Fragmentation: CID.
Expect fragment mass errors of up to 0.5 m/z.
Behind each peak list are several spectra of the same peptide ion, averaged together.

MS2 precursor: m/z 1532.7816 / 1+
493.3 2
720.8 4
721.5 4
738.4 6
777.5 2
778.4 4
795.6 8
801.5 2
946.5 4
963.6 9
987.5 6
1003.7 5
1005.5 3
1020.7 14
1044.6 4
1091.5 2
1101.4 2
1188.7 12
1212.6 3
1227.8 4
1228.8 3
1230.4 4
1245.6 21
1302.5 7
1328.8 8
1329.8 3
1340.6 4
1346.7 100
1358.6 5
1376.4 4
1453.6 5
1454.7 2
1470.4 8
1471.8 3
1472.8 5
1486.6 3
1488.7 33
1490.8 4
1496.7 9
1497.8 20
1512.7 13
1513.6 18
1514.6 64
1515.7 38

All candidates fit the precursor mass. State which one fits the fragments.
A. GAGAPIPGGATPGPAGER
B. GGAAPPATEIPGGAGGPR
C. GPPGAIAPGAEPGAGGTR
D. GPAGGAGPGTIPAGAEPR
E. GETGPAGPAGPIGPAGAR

Answer: E
Matching the b and y ions to the spectrum gives 2 for A, 1 for B, 2 for C, 1 for D and 11 for E.

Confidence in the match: almost certain
Assignments: y11 963.6 | y12 1020.7 | y14 1188.7 | y15 1245.6 | y16 1346.7 | y16-H2O 1328.8 | b12-H2O 987.5 | b13-H2O 1044.6 | b15-H2O 1212.6 | y9 or b10 795.6 | p-H2O 1514.6 | y16-H2O iso1 1329.8